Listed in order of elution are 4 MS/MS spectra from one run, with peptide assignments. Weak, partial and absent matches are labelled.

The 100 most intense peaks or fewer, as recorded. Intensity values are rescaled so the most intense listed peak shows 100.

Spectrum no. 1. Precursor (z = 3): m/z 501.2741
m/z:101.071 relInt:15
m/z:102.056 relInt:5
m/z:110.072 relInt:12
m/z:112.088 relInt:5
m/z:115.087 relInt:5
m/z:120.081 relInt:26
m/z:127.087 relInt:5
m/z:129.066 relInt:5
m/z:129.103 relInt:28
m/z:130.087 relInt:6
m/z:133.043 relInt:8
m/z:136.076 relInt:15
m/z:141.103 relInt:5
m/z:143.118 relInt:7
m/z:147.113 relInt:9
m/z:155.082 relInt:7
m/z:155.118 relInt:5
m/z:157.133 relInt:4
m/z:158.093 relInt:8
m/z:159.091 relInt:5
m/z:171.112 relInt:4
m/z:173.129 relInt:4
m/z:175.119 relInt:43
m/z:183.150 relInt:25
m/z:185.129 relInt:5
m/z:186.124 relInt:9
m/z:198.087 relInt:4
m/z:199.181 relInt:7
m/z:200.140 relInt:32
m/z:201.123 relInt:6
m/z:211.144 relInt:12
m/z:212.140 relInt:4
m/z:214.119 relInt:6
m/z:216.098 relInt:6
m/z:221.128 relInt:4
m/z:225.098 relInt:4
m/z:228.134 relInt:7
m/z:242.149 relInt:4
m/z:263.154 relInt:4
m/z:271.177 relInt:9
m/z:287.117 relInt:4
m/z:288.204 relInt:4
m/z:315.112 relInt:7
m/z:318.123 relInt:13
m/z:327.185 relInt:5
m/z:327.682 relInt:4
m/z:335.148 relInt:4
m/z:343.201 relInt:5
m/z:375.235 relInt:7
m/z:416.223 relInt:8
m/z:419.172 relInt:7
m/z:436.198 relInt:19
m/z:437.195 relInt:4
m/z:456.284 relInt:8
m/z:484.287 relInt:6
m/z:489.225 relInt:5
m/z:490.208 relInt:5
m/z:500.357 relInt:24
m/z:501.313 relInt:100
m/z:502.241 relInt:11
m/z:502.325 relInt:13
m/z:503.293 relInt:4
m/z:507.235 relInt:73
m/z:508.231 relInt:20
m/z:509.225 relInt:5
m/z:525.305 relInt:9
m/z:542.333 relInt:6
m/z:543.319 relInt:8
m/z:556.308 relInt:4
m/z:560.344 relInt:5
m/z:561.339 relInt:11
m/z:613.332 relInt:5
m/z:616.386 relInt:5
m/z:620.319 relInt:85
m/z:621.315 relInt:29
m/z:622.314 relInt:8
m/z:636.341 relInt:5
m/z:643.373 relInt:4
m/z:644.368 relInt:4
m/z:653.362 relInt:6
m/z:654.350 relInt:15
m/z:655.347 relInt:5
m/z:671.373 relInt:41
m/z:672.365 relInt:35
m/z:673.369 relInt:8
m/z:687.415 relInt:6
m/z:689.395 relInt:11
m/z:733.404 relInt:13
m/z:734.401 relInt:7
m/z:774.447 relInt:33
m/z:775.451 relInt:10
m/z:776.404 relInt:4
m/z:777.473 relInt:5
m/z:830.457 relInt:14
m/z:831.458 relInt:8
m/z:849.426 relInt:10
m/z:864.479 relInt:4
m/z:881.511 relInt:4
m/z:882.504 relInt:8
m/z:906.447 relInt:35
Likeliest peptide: KVDLSQPLIATC(cam)R via the M+1 peak, probability 55%; or KVDLSQ(deam)PLIATC(cam)R, probability 35%
Fragment annotation (first sequence): 175.12: y1, 335.15: y2, 436.20: y3, 507.24: y4, 620.32: y5, 733.40: y6, 830.46: y7, 343.20: b3, 456.28: b4, 543.32: b5, 671.37: b6, 881.51: b8, 158.09: y1-NH3, 318.12: y2-NH3, 419.17: y3-NH3, 489.23: y4-H2O, 490.21: y4-NH3, 211.14: b2-NH3, 525.31: b5-H2O, 263.15: b5-H2O^2, 653.36: b6-H2O, 654.35: b6-NH3, 327.19: b6-H2O^2, 864.48: b8-NH3, 157.13: internal-IA-CO, 173.13: internal-LS-CO, 185.13: internal-IA, 198.09: internal-SQ-H2O, 201.12: internal-LS, 216.10: internal-SQ, 101.07: imm(Q), 112.09: imm(R-NH3), 133.04: imm(C(cam)), 734.40: y6 isotope, 831.46: y7 isotope

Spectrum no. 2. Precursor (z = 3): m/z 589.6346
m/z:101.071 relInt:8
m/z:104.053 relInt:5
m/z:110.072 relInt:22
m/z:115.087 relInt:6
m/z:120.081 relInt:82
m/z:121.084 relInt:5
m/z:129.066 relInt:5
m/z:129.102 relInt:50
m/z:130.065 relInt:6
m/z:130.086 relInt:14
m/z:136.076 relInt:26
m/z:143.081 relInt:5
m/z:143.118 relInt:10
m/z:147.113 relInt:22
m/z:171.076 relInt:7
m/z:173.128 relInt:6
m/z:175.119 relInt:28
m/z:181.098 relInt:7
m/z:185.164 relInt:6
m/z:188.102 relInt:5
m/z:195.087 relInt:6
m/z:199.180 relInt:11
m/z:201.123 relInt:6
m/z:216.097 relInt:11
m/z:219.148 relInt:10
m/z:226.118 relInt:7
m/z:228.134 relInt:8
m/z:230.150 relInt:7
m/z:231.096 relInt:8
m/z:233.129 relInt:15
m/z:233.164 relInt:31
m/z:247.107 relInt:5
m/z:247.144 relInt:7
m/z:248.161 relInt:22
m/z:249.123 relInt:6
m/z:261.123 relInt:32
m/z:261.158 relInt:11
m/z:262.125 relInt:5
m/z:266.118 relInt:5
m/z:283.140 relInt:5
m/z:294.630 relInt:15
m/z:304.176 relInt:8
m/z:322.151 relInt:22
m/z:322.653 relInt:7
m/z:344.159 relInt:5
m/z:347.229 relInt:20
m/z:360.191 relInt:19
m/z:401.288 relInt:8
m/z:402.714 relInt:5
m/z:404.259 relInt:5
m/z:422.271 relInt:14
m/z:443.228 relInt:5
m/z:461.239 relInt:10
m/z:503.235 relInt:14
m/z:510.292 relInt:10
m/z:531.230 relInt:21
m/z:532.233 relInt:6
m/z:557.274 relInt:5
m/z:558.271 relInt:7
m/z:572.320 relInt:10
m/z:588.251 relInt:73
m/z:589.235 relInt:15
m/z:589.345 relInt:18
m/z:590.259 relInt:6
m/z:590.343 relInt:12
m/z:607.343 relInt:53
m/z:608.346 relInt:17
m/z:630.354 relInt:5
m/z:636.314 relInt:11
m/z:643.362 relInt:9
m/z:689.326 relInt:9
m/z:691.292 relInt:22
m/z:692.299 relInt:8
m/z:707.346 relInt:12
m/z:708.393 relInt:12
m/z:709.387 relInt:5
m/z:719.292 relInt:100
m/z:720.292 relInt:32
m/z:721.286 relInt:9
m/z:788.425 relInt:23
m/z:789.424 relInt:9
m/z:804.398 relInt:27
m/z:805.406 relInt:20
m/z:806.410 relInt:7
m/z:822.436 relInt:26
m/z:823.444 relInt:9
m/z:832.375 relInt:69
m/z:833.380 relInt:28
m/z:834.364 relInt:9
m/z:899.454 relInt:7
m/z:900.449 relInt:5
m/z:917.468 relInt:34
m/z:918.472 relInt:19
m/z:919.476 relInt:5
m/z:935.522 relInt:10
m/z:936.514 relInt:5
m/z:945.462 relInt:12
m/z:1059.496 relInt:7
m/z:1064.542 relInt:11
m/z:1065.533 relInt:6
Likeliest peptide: (pyro)-QGPQHGMLINTPYVTK, probability 99%
Fragment annotation: 147.11: y1, 248.16: y2, 347.23: y3, 510.29: y4, 607.34: y5, 304.18: y5^2, 708.39: y6, 822.44: y7, 935.52: y8, 531.23: b5, 294.63: b6^2, 719.29: b7, 832.38: b8, 945.46: b9, 1059.50: b10, 129.10: y1-H2O, 130.09: y1-NH3, 230.15: y2-H2O, 402.71: y7-H2O^2, 503.24: a5, 917.47: a9, 283.14: internal-GPQ, 360.19: internal-PYV, 461.24: internal-TPYV, 101.07: imm(Q), 104.05: imm(M), 110.07: imm(H), 136.08: imm(Y), 532.23: b5 isotope, 608.35: y5 isotope, 720.29: b7 isotope, 823.44: y7 isotope, 833.38: b8 isotope, 918.47: a9 isotope, 919.48: a9 2nd isotope

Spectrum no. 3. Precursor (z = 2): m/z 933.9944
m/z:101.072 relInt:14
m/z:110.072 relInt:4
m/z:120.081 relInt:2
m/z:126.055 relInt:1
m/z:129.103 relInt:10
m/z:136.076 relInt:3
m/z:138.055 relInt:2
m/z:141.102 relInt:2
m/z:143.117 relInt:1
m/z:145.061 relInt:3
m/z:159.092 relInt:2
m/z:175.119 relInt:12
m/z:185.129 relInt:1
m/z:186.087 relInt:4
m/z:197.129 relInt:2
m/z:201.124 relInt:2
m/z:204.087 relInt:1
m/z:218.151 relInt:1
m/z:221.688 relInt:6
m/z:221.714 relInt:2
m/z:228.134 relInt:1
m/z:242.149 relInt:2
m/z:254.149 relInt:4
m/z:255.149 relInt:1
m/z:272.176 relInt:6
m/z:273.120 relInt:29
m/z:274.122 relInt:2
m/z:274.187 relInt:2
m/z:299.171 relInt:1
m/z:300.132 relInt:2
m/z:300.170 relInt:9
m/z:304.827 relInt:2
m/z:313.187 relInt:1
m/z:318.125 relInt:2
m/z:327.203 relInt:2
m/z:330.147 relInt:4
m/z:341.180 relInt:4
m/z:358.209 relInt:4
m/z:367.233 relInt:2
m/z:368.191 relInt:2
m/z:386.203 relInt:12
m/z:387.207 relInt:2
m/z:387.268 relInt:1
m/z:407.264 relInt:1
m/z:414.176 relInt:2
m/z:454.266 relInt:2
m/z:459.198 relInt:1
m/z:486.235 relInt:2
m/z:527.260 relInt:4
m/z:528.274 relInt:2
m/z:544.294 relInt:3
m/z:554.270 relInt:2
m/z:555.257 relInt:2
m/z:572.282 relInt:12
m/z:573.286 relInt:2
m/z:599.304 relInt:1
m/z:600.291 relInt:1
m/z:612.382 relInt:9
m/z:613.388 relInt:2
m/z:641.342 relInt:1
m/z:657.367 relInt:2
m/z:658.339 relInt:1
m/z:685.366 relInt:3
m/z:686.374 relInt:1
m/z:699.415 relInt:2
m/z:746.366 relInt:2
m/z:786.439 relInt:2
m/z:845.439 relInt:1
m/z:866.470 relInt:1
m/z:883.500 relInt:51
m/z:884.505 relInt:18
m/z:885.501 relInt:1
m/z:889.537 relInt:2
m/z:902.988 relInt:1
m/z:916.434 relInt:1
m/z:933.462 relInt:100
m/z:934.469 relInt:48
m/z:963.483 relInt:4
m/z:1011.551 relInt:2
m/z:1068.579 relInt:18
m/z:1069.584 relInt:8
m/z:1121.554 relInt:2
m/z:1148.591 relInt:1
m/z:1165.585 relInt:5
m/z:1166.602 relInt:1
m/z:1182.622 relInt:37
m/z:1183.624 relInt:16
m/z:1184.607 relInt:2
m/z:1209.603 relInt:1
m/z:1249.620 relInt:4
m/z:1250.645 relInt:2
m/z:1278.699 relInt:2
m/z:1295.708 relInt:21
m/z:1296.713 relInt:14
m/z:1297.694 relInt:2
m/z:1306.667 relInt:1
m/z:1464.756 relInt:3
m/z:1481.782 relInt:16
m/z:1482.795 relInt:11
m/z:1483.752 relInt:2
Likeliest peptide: SGQIWINGQPSSPQLVR, probability 99%
Fragment annotation: 175.12: y1, 274.19: y2, 387.27: y3, 612.38: y5, 699.42: y6, 883.50: y8, 1011.55: y9, 1068.58: y10, 1182.62: y11, 1295.71: y12, 1481.78: y13, 145.06: b2, 273.12: b3, 386.20: b4, 572.28: b5, 685.37: b6, 866.47: y8-NH3, 1165.59: y11-NH3, 1464.76: y13-NH3, 368.19: b4-H2O, 554.27: b5-H2O, 555.26: b5-NH3, 358.21: a4, 657.37: a6, 186.09: internal-GQ, 228.13: internal-IN, 242.15: internal-QI, 272.18: internal-IW-CO, 299.17: internal-GQI, 300.13: internal-NGQ, 300.17: internal-IW, 101.07: imm(Q), 159.09: imm(W), 274.12: b3 isotope, 387.21: b4 isotope, 573.29: b5 isotope, 613.39: y5 isotope, 686.37: b6 isotope, 884.51: y8 isotope, 1069.58: y10 isotope, 1183.62: y11 isotope, 1296.71: y12 isotope, 1482.80: y13 isotope

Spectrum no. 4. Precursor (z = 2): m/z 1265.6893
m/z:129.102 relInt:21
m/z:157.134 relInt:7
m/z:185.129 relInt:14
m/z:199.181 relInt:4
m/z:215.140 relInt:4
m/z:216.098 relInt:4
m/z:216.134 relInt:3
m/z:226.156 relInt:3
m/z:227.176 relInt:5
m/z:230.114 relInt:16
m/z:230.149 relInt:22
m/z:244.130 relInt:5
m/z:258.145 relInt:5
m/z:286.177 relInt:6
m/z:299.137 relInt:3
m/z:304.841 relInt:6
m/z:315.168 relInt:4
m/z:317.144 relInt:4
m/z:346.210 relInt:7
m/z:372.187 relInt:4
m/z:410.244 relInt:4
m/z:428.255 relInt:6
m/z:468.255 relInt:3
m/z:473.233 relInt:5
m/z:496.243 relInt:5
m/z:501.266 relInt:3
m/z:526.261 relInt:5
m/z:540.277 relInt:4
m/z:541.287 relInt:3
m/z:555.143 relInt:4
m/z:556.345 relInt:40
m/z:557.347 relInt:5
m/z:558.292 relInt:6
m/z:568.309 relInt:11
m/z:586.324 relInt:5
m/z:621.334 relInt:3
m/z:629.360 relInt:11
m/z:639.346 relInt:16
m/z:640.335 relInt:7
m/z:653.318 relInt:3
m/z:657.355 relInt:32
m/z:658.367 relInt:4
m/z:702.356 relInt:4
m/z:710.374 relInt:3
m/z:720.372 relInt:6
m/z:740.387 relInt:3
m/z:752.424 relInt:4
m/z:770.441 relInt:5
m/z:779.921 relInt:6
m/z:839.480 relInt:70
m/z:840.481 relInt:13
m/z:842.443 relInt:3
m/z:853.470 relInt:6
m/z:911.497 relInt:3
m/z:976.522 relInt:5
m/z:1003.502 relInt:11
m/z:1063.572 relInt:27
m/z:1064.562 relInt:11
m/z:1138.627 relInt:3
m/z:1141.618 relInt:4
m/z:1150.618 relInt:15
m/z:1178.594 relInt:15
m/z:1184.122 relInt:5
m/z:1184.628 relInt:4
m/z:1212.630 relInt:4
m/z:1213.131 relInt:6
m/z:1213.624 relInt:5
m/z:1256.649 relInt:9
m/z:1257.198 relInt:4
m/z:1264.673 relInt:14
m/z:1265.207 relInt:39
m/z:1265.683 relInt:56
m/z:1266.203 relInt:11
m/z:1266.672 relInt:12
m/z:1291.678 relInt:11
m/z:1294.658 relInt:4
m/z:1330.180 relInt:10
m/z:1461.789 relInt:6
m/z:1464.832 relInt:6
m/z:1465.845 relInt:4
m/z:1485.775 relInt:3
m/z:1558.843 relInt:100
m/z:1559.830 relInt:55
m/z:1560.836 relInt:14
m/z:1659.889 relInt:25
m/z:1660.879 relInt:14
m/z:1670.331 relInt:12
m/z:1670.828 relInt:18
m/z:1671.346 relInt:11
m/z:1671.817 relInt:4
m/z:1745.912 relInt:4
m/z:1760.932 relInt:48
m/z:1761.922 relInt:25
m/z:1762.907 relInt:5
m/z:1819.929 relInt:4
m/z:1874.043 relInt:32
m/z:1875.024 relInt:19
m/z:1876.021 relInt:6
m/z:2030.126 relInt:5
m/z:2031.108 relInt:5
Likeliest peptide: AITQSGVITTPGIIDSHPWPLAQK, probability 99%
Fragment annotation: 346.21: y3, 556.35: y5, 839.48: y7, 976.52: y8, 1063.57: y9, 1178.59: y10, 1291.68: y11, 1461.79: y13, 1558.84: y14, 779.92: y14^2, 1659.89: y15, 1760.93: y16, 1874.04: y17, 2030.13: y19, 185.13: b2, 286.18: b3, 501.27: b5, 558.29: b6, 657.36: b7, 770.44: b8, 129.10: y1-H2O, 258.15: y2-NH3, 540.28: b6-H2O, 639.35: b7-H2O, 640.34: b7-NH3, 752.42: b8-H2O, 853.47: b9-H2O, 1184.12: b23-NH3^2, 157.13: a2, 629.36: a7, 1257.20: precursor-NH3^2, 1265.68: precursor^2, 199.18: internal-II-CO, 215.14: internal-IT, 216.10: internal-QS, 227.18: internal-II, 230.11: internal-TQ, 244.13: internal-SGV, 299.14: internal-TQS-H2O, 317.14: internal-TQS, 372.19: internal-QSGV, 410.24: internal-PLAQ, 557.35: y5 isotope, 840.48: y7 isotope, 1184.63: b23-NH3^2 isotope, 1660.88: y15 isotope, 1761.92: y16 isotope

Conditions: The specimen is from Homo sapiens. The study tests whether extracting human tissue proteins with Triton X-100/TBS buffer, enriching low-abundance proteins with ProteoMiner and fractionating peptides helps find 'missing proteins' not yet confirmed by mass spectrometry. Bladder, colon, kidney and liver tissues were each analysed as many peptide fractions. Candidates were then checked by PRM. Sample details: material: liver tissue; method: LC-MS/MS, Q Exactive HF. The digestion used trypsin. Tandem mass spectra were obtained by HCD.